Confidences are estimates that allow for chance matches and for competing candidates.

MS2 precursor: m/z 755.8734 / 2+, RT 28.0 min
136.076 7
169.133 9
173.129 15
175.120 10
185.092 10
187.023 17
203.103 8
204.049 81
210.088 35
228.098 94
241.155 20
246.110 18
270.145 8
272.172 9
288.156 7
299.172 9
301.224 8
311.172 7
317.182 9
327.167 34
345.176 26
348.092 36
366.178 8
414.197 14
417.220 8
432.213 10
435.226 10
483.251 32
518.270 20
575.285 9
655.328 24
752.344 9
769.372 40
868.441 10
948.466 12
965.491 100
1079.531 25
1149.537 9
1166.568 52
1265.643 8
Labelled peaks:
- 175.120: y1
- 228.098: b2-H2O
- 246.110: b2
- 270.145: int. TVS-H2O
- 288.156: int. TVS
- 311.172: int. NPV
- 317.182: a3
- 327.167: b3-H2O
- 345.176: b3
- 414.197: b4-H2O
- 417.220: y3
- 432.213: b4
- 483.251: y8 2+
- 518.270: y4
- 655.328: y5
- 752.344: y6-NH3
- 769.372: y6
- 868.441: y7
- 948.466: y8-NH3
- 965.491: y8
- 1079.531: y9
- 1149.537: y10-NH3
- 1166.568: y10
- 1265.643: y11
Candidate: (carb)-TTVSNPVNHTQNR
How sure: 90%
PTMs: carbamylation on the N-terminus | Formula: C60H99N23O23 | Calculated monoisotopic mass: 1509.7284 Da | Precursor error: +2.5 ppm | Share of listed intensity explained: 67% | Backbone bonds with an ion: 10 of 12 | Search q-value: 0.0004 | Protein: Alpha-glucosidase (GCM10007049_02960, A0A918PKW6) | Protein positions: 2-14 | Precursor neutral mass: 1509.732 Da | Order not fixed by the main ion series: T1-T2, Q11-N12

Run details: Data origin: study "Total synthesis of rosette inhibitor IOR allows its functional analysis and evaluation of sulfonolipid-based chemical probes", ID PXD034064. Protease: trypsin.